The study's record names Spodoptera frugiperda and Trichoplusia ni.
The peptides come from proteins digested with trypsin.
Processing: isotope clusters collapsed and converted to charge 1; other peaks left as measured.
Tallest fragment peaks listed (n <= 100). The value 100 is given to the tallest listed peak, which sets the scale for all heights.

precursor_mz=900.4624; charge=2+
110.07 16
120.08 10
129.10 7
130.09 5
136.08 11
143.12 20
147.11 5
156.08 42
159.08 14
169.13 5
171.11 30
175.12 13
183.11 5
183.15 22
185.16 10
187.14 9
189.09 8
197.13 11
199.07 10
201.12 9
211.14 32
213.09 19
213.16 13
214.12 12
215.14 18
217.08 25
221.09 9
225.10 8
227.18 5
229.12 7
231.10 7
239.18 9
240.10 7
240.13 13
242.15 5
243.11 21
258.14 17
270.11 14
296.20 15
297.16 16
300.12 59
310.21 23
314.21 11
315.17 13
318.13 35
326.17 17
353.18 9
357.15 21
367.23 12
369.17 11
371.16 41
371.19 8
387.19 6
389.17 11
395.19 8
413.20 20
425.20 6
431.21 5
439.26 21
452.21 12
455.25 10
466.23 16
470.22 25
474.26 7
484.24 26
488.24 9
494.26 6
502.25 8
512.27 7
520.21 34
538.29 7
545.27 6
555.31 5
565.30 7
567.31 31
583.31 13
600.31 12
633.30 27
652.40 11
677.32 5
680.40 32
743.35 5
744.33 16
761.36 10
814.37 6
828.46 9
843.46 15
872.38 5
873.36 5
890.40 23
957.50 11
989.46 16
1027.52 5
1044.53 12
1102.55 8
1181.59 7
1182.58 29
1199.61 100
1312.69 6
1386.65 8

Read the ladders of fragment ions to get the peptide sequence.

Since the precursor at m/z 900.4624 has charge 2+, its neutral mass is 1798.910 Da.

y series from the C-terminal end, starting value H2O + H+ (19.018):
y1 156.08: +137.06 = H
y2 243.11: +87.03 = S
y4 520.21: +277.10 = a gap (could be N + Y, in either order)
y5 633.30: +113.09 = L/I
y6 761.36: +128.06 = Q
y7 890.40: +129.04 = E
y8 989.46: +99.06 = V
y9 1102.55: +113.09 = L/I
y10 1199.61: +97.06 = P
y11 1312.69: +113.08 = L/I
Final y -> MH+: 487.23 = a stretch of undetermined residues

The b ladder begins at 1.007 (a proton) and is read from the N-terminus:
b2 171.11: +170.10 = a gap (could be A + V, or G + L/I, in either order)
b3 258.14: +87.03 = S
b4 387.19: +129.05 = E
b5 488.24: +101.05 = T

Combined: [170.10]SETLPLVEQL[277.10]SH. These steps give only the mass of each gap. L = Leu or Ile.

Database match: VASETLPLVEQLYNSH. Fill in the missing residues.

VA weighs 170.106, for the gap of 170.10.
YN weighs 277.106, for the gap of 277.10.
Total: 1798.910 Da calculated, 1798.910 Da from the precursor.

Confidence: firm
Assigned peaks: 1199.61 (y10), 300.12 (internal SET-H2O), 156.08 (y1), 318.13 (internal SET), 520.21 (y4), 680.40 (internal PLVEQL), 567.31 (internal PLVEQ), 171.11 (b2), 1182.58 (y10-NH3), 633.30 (y5), 890.40 (y7), 310.21 (internal PLV), 243.11 (y2), 143.12 (a2), 258.14 (b3), 989.46 (y8), 110.07 (imm. H), 744.33 (y6-NH3), 583.31 (b6-H2O), 240.13 (b3-H2O), 600.31 (y10^2), 369.17 (b4-H2O), 389.17 (internal ASET), 136.08 (imm. Y), 761.36 (y6), 488.24 (b5), 353.18 (internal EQL-H2O), 225.10 (y2-H2O), 371.19 (internal EQL), 1102.55 (y9), 1181.59 (y10-H2O), 387.19 (b4), 1312.69 (y11), 431.21 (internal SETL), 872.38 (y7-H2O), 743.35 (y6-H2O)